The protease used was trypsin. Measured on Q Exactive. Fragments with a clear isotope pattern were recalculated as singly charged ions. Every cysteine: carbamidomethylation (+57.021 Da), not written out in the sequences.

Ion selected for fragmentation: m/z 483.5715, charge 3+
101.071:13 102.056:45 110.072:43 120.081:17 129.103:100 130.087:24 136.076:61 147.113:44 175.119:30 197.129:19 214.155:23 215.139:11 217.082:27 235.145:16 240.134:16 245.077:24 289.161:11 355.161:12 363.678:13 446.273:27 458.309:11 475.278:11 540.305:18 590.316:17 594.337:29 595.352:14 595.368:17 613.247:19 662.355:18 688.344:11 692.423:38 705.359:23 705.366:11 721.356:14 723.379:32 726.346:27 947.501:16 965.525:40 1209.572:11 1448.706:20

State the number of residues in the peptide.
A total of 11 residues.

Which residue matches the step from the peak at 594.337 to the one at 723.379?
Peak-to-peak difference 129.042; matches glutamate (E), residue mass 129.043.

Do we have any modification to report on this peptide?
Yes, specifically cyclisation to pyroglutamate on the N-terminus.

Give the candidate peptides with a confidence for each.
(-17.03)-QKDEELEQYRK (0.99)

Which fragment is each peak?
147.113: y1
594.337: y4
723.379: y5
1209.572: y9
240.134: b2
355.161: b3
613.247: b5
129.103: y1-H2O
130.087: y1-NH3
289.161: y4-NH3^2
705.366: y5-H2O
947.501: y7-H2O
1448.706: parent
101.071: Q immonium
102.056: E immonium
136.076: Y immonium

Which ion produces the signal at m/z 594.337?
What appears at m/z 594.337 is y4, namely the last 4 residues (QYRK), charge 1+.

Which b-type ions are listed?
b2, b3 and b5.

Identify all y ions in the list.
y1, y4, y5 and y9.

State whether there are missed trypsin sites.
The peptide has 2, after K2 and R10.